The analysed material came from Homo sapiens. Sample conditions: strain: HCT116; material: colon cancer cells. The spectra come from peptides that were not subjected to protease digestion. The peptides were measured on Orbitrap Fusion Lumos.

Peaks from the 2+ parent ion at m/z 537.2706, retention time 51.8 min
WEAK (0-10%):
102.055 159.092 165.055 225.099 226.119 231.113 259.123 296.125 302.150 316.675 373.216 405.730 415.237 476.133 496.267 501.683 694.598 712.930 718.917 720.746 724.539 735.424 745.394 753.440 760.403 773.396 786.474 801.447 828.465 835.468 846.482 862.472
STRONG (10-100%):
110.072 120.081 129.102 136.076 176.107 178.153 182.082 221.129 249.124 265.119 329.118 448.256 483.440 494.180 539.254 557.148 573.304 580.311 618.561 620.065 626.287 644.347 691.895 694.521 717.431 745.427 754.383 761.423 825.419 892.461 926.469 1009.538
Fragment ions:
182.082: y1+
329.118: y2+
539.254: y4+
626.287: y5+
754.383: y6+
825.419: y7+
926.469: y8+
249.124: b2+
448.256: b4+
316.675: b6++
745.427: b7+
373.216: b7++
892.461: b8+
265.119: y2-CH4SO+
761.423: y7-CH4SO+
862.472: y8-CH4SO+
231.113: b2-H2O+
302.150: b3-H2O+
828.465: b8-CH4SO+
221.129: a2+
717.431: a7+
120.081: Imm-F
136.076: Imm-Y
First choice: FTAKSPLM(+15.99)Y
Confidence in the match: 0.99
Modifications: oxidation on M8
Formula: C50H76N10O14S
Monoisotopic mass: 1072.5263 Da
Error: +0.3 ppm
Share of listed intensity explained: 53%
Cleavages seen: 8 of 8
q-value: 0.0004
Protein: Glutathione S-transferase LANCL1 (LANCL1, O43813)
Residues: 199-207
Order taken from the database: none